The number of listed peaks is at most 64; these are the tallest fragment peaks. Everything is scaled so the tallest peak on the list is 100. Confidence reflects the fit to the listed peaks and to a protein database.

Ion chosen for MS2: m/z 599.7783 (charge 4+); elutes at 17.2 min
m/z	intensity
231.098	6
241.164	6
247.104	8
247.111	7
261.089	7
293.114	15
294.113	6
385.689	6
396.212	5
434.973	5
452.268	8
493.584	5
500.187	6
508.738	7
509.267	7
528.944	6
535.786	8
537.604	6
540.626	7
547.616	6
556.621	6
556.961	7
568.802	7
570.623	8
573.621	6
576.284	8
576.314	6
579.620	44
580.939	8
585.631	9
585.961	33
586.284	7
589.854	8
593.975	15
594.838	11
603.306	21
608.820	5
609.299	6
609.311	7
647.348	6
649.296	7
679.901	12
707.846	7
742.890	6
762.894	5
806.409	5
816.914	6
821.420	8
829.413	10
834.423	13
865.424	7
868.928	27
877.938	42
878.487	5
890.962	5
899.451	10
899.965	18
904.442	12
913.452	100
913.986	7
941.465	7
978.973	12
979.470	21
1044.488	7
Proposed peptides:
1. PSSSHMGIKIRAGGSGSGSAMEEY	low, 60%
2. anything else	low, 40%
Precursor neutral mass: 2395.084 Da
Fragment annotation: 537.604 (b17+++); 834.423 (b18++); 556.621 (b18+++); 877.938 (b19++); 585.631 (b19+++); 913.452 (b20++); 609.299 (b20+++); 978.973 (b21++); 293.114 (y2-H2O); 868.928 (b19-H2O++); 904.442 (b20-H2O++); 556.961 (b18+++ isotope); 979.470 (b21++ isotope)

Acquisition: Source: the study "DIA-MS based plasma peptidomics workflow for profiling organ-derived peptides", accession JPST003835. The biological material was derived from Mus musculus. Recorded for this sample: material: muscle; extract: endogenous peptide extract. No protease step here; the peptides were measured undigested. For these measurements the instrument was timsTOF HT.